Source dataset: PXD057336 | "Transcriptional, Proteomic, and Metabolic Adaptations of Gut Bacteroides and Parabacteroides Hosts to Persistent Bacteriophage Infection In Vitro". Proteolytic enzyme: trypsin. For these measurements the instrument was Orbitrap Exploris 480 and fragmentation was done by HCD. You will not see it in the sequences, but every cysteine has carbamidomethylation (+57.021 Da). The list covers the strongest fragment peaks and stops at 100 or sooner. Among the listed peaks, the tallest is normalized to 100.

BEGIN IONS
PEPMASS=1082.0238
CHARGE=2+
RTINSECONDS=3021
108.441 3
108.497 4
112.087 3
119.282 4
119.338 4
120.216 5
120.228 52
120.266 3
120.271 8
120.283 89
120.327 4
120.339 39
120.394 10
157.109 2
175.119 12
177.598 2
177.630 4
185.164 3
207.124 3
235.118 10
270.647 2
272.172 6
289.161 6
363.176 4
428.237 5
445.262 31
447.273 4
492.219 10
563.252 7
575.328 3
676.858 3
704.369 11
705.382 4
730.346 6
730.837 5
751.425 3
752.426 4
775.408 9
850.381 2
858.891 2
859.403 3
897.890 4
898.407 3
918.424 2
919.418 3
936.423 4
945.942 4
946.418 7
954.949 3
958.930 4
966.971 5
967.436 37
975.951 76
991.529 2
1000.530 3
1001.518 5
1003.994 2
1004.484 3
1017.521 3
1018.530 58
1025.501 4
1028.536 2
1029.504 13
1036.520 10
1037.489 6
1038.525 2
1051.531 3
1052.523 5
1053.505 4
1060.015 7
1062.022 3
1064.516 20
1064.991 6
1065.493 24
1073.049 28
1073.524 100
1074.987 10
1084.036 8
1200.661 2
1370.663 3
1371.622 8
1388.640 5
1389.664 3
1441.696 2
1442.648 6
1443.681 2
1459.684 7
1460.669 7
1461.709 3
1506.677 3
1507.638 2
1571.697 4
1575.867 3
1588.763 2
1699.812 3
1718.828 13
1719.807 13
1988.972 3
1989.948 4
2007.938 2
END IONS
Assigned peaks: 175.119 y1 +R, 289.161 y2 +N, 445.262 y3 +R, 1388.640 y11, 1459.684 y12 +A, 730.346 y12²⁺, 858.891 y14²⁺ +QE, 975.951 y16²⁺ +PH, 447.273 b4, 575.328 b5 +Q, 704.369 b6 +E, 775.408 b7 +A, 157.109 y1-H2O, 428.237 y3-NH3, 1371.622 y11-NH3, 1442.648 y12-NH3, 1571.697 y13-NH3, 850.381 y14-NH3²⁺, 918.424 y15-H2O²⁺, 967.436 y16-NH3²⁺, 185.164 a2, 1073.524 precursor-NH3²⁺, 363.176 internal PHQ, 492.219 internal PHQE, 563.252 internal PHQEA, 112.087 imm R-NH3
Peptide: LVPHQEAPTNICWGDRNR - 99%
Modified residues: only the fixed ones; Chemical formula: C92H143N31O28S; Theoretical neutral mass: 2162.0440 Da; Precursor mass error: -5.0 ppm; Intensity explained: 37%; Precursor neutral mass: 2162.033 Da; Order not shown by the fragments: L1-V2, P3-H4, P8-D15